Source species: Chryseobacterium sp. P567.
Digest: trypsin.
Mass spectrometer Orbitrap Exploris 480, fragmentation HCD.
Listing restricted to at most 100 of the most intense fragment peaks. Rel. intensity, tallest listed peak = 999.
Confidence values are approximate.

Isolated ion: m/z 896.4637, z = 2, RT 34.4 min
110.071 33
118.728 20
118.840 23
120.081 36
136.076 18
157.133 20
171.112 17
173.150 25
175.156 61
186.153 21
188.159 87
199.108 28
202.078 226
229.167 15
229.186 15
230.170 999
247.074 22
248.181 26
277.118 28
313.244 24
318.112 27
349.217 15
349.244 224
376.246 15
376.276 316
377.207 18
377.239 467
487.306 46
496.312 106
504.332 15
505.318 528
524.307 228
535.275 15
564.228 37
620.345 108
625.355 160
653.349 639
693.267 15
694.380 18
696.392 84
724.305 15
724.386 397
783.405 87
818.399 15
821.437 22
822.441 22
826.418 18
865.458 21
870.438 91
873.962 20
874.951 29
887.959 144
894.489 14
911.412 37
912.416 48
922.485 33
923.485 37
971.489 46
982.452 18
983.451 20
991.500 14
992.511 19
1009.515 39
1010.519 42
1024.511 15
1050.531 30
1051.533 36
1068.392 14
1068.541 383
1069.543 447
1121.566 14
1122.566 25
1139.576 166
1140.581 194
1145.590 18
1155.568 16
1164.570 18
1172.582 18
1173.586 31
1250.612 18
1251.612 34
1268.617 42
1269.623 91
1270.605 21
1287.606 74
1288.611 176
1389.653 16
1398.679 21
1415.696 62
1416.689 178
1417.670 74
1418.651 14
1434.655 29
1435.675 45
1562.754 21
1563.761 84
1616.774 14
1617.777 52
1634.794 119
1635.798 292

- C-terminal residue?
  Lysine [K].

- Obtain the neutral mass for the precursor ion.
  The neutral mass is 1790.913 Da, from (m/z − 1.00728) × 2.

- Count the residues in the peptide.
  Length: 11 residues.

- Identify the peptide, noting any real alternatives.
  {"[+229.1629]-FFEAPTSYDEK[+229.1629]": "99%"}

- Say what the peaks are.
  120.081 [imm(F)], 136.076 [imm(Y)], 171.112 [int PT-CO], 199.108 [int PT], 230.170 [intact tag], 277.118 [int FE], 349.244 [a1], 376.276 [y1], 377.239 [b1], 487.306 [y2-H2O], 496.312 [a2], 505.318 [y2], 524.307 [b2], 564.228 [int PTSYD], 620.345 [y3], 625.355 [a3], 653.349 [b3], 693.267 [int PTSYDE], 696.392 [a4], 724.386 [b4], 783.405 [y4], 821.437 [b5], 822.441 [b5+i], 870.438 [y5], 894.489 [a6], 922.485 [b6], 923.485 [b6+i], 971.489 [y6], 991.500 [b7-H2O], 1009.515 [b7], 1010.519 [b7+i], 1050.531 [y7-H2O], 1051.533 [y7-H2O+i], 1068.541 [y7], 1069.543 [y7+i], 1121.566 [y8-H2O], 1139.576 [y8], 1140.581 [y8+i], 1172.582 [b8], 1250.612 [y9-H2O], 1268.617 [y9], 1287.606 [b9], 1415.696 [y10]

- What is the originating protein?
  Glutamate--tRNA ligase (gltX, A0AAJ1R5W5, Chryseobacterium gambrini), residues 401 to 411 (shared; other genes: 1).

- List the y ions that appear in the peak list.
  y1, y2, y3, y4, y5, y6, y7, y8, y9 and y10.